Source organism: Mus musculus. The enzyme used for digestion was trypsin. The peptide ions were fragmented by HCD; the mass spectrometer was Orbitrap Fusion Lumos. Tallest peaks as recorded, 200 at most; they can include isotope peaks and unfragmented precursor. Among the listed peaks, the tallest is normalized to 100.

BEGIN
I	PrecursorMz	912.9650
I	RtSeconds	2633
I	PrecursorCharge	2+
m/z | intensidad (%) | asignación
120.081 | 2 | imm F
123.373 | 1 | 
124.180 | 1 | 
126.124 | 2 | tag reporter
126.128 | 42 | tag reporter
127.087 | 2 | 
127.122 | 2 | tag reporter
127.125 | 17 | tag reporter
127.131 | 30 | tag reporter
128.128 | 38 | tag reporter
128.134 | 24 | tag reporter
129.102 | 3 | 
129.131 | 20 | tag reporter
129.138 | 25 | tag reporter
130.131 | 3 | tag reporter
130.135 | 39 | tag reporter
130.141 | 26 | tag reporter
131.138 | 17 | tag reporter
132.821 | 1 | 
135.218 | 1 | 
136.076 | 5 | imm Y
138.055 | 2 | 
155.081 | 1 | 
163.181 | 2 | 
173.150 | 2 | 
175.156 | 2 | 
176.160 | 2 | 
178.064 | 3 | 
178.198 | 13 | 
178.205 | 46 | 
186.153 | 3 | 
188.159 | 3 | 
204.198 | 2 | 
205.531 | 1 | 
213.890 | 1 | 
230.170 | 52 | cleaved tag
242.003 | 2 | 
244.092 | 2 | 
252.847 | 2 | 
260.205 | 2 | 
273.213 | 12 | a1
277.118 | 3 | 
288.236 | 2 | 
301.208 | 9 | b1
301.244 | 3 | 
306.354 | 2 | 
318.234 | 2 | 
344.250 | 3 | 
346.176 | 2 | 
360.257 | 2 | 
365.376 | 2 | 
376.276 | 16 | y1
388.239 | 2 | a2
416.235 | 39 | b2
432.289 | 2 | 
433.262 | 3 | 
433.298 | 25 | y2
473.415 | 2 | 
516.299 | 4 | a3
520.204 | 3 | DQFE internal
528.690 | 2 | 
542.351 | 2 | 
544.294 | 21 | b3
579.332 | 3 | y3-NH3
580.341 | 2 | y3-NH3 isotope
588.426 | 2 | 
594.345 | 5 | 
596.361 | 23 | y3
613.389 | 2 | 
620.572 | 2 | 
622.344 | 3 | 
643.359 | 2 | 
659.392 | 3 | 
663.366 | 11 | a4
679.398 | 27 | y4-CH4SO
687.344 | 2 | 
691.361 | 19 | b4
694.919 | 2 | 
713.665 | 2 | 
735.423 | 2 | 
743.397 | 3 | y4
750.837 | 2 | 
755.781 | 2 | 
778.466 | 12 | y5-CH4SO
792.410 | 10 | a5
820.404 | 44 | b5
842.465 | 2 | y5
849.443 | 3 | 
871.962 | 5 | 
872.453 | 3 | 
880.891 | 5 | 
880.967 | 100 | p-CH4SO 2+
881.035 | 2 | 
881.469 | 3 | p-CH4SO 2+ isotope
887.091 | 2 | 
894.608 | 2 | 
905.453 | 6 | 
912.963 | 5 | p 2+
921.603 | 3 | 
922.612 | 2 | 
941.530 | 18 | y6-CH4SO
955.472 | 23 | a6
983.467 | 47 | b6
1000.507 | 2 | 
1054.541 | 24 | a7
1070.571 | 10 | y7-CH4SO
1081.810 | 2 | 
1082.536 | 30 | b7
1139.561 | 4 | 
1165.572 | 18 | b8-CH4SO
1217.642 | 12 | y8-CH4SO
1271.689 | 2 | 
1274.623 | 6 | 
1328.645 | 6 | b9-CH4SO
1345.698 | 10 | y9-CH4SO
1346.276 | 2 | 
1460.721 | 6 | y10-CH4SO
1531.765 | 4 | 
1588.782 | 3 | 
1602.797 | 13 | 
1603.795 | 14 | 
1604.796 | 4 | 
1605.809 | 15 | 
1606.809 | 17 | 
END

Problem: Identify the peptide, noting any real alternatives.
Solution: [TMT6plex]-ADQFEYVM[Oxidation]YGK[TMT6plex] - 0.99

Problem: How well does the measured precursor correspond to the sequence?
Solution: The theoretical m/z is 912.9658, which gives an error of -0.8 ppm.

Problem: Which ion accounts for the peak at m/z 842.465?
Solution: It is y5 at m/z 842.465: the last 5 residues (VMYGK), charge 1+.